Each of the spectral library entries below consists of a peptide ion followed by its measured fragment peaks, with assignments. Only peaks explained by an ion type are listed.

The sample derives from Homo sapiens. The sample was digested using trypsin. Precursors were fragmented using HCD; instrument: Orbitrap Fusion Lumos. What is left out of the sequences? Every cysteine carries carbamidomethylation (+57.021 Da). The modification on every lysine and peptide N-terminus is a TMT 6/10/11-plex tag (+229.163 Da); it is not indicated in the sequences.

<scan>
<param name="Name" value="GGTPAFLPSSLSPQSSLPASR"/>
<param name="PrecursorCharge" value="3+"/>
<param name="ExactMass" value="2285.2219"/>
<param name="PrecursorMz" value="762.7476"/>
<mass_to_charge>120.080 175.118 226.118 230.170 413.216 417.266 430.241 445.261 472.242 585.352 613.351 630.356 717.389 732.424 760.419 873.503 942.500 1029.533 1142.606 1316.675 1413.731 1414.737</mass_to_charge>
<RelativeIntensity>420 134 137 250 94 72 275 277 73 81 618 73 192 271 999 661 724 386 88 78 204 214</RelativeIntensity>
<label>"imm. F" "y1" "internal PQ" "tag ion" "y4-17" "a3" "y4" "b3" "internal PSSLS" "a5" "b5" "y6" "y7" "a6" "b6" "b7" "y9" "y10" "y11" "y13" "y14" "y14 isotope"</label>
</scan>
How sure: near certain, 99%

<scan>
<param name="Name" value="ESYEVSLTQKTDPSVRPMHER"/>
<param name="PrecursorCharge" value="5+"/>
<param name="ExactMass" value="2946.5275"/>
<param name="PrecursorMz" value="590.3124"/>
<mass_to_charge>136.075 175.119 230.170 359.214 446.245 546.277 554.788 574.340 581.314 609.308 637.675 638.009 662.822 669.317 675.370 702.396 704.381 704.715 710.358 738.352 803.446 837.419 906.444 924.455</mass_to_charge>
<RelativeIntensity>88 124 101 46 139 94 999 51 56 215 96 131 30 59 50 62 113 213 62 448 131 80 74 58</RelativeIntensity>
<label>"imm. Y" "y1" "tag ion" "b1" "b2" "y9-17^2" "y9^2" "internal KTD" "a3" "b3" "y14^3" "y14^3 isotope" "y11^2" "y5" "y15^3" "internal QKTD" "y16^3" "y16^3 isotope" "a4" "b4" "b10-18^2" "b5" "b6-18" "b6"</label>
</scan>
How sure: near certain, 99%

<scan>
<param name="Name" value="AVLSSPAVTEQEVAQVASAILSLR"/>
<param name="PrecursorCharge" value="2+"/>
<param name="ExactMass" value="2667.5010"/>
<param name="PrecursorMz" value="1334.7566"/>
<mass_to_charge>175.118 230.170 273.211 301.207 372.280 400.275 488.319 513.359 572.397 600.391 659.432 669.411 687.423 830.505 855.513 954.583 1057.639 1128.664 1326.241</mass_to_charge>
<RelativeIntensity>242 430 319 709 282 999 161 878 136 827 289 283 646 180 225 378 182 204 277</RelativeIntensity>
<label>"y1" "tag ion" "a1" "b1" "a2" "b2" "y4" "b3" "a4" "b4" "a5" "b5-18" "b5" "y8" "b7" "b8" "y10" "y11" "parent-17^2"</label>
</scan>
How sure: near certain, 99%